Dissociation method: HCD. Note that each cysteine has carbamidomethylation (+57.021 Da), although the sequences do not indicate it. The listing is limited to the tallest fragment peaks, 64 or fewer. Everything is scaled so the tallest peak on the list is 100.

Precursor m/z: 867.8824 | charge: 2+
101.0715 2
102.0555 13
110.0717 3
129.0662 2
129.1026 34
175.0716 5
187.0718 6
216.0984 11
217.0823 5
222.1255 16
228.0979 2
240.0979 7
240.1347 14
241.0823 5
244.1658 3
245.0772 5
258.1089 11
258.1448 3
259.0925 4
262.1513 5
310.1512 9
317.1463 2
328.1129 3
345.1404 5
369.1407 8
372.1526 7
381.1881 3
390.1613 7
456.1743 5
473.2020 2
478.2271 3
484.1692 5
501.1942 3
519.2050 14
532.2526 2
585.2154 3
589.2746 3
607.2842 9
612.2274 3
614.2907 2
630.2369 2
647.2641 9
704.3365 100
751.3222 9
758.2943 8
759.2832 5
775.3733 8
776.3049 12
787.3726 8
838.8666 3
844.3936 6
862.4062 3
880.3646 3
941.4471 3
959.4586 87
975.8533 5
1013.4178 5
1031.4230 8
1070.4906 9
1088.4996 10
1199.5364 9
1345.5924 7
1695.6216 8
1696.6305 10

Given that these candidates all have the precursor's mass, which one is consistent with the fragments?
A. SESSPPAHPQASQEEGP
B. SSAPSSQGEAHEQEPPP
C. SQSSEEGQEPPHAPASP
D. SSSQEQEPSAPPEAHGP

Choice D, SSSQEQEPSAPPEAHGP. Looking at matched b and y ions, we get 1 for A, 1 for B, 5 for C and 15 for D.

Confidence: high, 99%
Fragment matches:
101.07	Q immonium
102.06	E immonium
110.07	H immonium
175.07	b2
216.10	internal-SQ
240.10	internal-QE-H2O
258.11	internal-QE
310.15	y3
345.14	internal-SQE
372.15	b4-H2O
381.19	y4
390.16	b4
473.20	internal-SQEQ
501.19	b5-H2O
519.21	b5
532.25	internal-PPEAH
589.27	y6-H2O
607.28	y6
630.24	b6-NH3
647.26	b6
704.34	y7
758.29	b7-H2O
759.28	b7-NH3
775.37	y8
776.30	b7
844.39	y9-H2O
862.41	y9
941.45	y10-H2O
959.46	y10
1013.42	b10-H2O
1031.42	b10
1070.49	y11-H2O
1088.50	y11
1199.54	y12-NH3
1345.59	y13